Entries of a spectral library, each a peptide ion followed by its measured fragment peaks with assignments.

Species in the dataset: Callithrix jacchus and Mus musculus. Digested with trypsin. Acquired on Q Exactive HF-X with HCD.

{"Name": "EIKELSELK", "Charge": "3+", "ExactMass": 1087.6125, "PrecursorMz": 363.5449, "peaks": [[83.0601,3],[84.0448,16,"E-H2O immonium"],[84.0811,39,"K-NH3 immonium"],[86.0967,100,"L/I immonium"],[88.0398,3],[101.0710,8],[102.0553,15,"a1"],[104.0527,4],[106.9349,2],[110.0713,75],[112.0868,5],[120.0714,5],[120.0807,63],[129.0657,5],[129.1020,46,"y1-H2O"],[129.1123,4],[130.0486,4],[130.0652,4],[130.0864,19,"y1-NH3"],[136.0753,13],[138.0650,3],[146.8649,3],[147.0762,4],[147.1126,25,"y1"],[155.0807,5],[157.1081,3],[158.0913,4],[159.0915,7],[162.6330,3],[170.0592,5],[173.1284,5],[175.1185,35],[183.1485,3],[187.1443,4],[195.0878,13],[197.1285,4],[201.1013,3],[201.1226,4],[204.1340,5],[210.1013,3],[214.1521,11],[215.1388,6,"a2"],[233.1633,12],[235.1069,4],[242.1863,3,"y2-H2O"],[243.1343,4,"b2"],[249.1585,4],[255.1447,9],[258.2832,3],[260.1963,17,"y2"],[272.1707,10],[304.1678,4],[304.2049,9],[343.1639,3],[343.2057,14],[369.1794,3],[371.2267,10,"b3"],[385.2539,5],[389.2386,6,"y3"],[410.1496,4],[455.2395,4],[465.1730,16],[502.3219,5],[532.3207,7],[578.2587,9],[587.3043,3],[589.3439,41],[611.3431,4],[631.2725,3]]}
Chance of being right: 0.85
Next best: EIKESLELK 0.10

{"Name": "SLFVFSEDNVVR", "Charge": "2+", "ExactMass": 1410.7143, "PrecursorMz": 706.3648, "peaks": [[101.0711,10],[102.0552,11,"E immonium"],[104.0529,7],[110.0714,27],[112.0871,4,"R-NH3 immonium"],[115.0869,5],[119.0813,4],[120.0808,100,"F immonium"],[127.0866,8],[129.0658,4],[129.1023,19],[130.0862,8],[132.1021,8],[134.0268,5],[136.0755,35],[143.0814,5],[143.1172,6],[147.1126,11],[155.0813,7],[156.0765,4],[157.1333,7],[158.0923,9,"y1-NH3"],[159.0915,11],[171.1124,6],[173.1283,41,"a2"],[175.1190,33,"y1"],[183.1126,5,"b2-H2O"],[185.0920,5],[185.1288,5],[186.0867,5],[187.1078,3],[197.1287,5],[199.1071,4],[199.1801,7],[200.1023,5],[201.1231,55,"b2"],[203.1395,6],[214.1183,3,"int. NV"],[215.1394,7],[218.1494,5],[219.1488,26,"int. FV-CO"],[227.1017,5],[227.1757,5],[228.1339,3],[229.1191,5],[230.0776,4,"int. DN"],[230.1130,4],[233.1643,12,"int. LF-CO"],[235.1058,6,"int. FS"],[240.0972,4],[243.1339,5],[244.0925,4],[247.1104,15],[247.1435,13,"int. FV"],[261.1593,9,"int. LF"],[274.1842,4,"y2"],[275.1043,5],[288.2022,4],[303.1702,11],[304.1683,4],[316.1629,4],[329.1450,8,"int. DNV"],[330.1806,4,"b3-H2O"],[348.1910,38,"b3"],[394.1796,7],[419.2639,3],[449.2178,7],[487.2992,14,"y4"],[516.2993,5],[541.2604,3],[548.2550,6],[552.2396,4],[564.2449,3],[585.8043,7],[586.7522,4],[587.2488,8],[602.3258,9,"y5"],[604.3288,3],[660.2844,4],[660.7845,6],[661.2856,6],[727.3073,9],[731.3681,9,"y6"],[732.3605,3],[749.3682,6],[774.3491,5],[806.4114,5],[818.3985,30,"y7"],[822.4084,5],[841.3924,3],[844.3906,4],[862.9688,6],[912.4317,4],[965.4671,52,"y8"],[1064.5356,16,"y9"],[1073.5468,8],[1074.5370,4],[1082.4861,3],[1153.5359,5],[1211.5985,8,"y10"]]}
Chance of being right: 0.99

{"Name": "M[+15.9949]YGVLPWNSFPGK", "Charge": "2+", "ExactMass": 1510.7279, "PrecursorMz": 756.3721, "peaks": [[109.4532,6],[129.1026,7,"y1-H2O"],[130.0324,8],[138.0766,6],[147.1127,16,"y1"],[174.0899,7],[186.1241,7,"y2-H2O"],[204.1346,20,"y2"],[219.1136,34],[247.1057,12,"b2-CH4SO"],[273.9031,6],[283.1103,100,"a2"],[283.1748,6,"y3-H2O"],[284.1407,12,"int. PW"],[289.8194,8],[301.1870,85,"y3"],[304.1279,18,"b3-CH4SO"],[304.1710,14],[304.2123,46],[311.1049,90,"b2"],[320.1598,8,"int. YGV"],[330.1423,11],[368.1270,66,"b3"],[398.1812,31,"int. PWN"],[403.1945,8,"b4-CH4SO"],[439.2018,46,"a4"],[446.2137,6],[448.2562,17,"y4"],[467.1959,58,"b4"],[485.2132,17,"int. PWNS"],[516.2727,8],[535.2828,7,"y5"],[563.8438,6],[587.2643,9],[604.2820,11],[614.2731,16],[632.2814,23,"int. PWNSF"],[649.3235,16,"y6"],[768.3053,9],[915.4488,8,"y8-NH3"],[932.4600,75,"y8"],[1045.5394,37,"y9"],[1120.7302,7],[1201.6157,18,"y11"]]}
Chance of being right: 0.99